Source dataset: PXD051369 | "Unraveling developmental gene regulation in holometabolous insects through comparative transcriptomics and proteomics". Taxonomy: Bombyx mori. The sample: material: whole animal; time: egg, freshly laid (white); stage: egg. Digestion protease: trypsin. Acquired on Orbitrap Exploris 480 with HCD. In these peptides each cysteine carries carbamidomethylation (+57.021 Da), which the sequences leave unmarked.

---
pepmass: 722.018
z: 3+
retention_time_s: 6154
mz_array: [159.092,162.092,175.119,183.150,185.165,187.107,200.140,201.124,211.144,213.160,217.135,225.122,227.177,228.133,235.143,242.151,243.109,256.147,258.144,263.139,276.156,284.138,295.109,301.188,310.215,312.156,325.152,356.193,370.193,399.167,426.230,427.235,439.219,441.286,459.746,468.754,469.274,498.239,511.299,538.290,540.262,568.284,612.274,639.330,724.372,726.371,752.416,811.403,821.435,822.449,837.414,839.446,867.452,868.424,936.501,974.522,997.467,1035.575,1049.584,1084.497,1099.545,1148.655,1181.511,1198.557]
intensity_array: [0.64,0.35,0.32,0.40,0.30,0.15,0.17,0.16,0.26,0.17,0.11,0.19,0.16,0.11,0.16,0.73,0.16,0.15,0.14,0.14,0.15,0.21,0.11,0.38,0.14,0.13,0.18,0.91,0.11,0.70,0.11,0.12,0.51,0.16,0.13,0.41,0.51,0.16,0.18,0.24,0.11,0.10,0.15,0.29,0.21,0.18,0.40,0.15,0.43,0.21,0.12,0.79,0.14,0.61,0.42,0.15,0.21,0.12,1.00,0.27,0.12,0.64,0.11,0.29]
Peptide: IQNLPWDVNSEGSWVYEK
Estimated confidence: near certain, 99%
Cleavages seen: 14 of 17
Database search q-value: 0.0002
Source protein: Heat shock protein 25.4 (100141506, B0ZT34)
Protein positions: 121-138
Species: Bombyx mori
Peak assignments: {"276.156": "y2", "439.219": "y3", "538.290": "y4", "724.372": "y5", "811.403": "y6", "868.424": "y7", "997.467": "y8", "1084.497": "y9", "1198.557": "y10", "242.151": "b2", "356.193": "b3", "469.274": "b4", "752.416": "b6", "867.452": "b7", "258.144": "y2-H2O", "1181.511": "y10-NH3", "225.122": "b2-NH3", "441.286": "a4", "839.446": "a7", "399.167": "PWD internal", "498.239": "PWDV internal", "159.092": "immonium W"}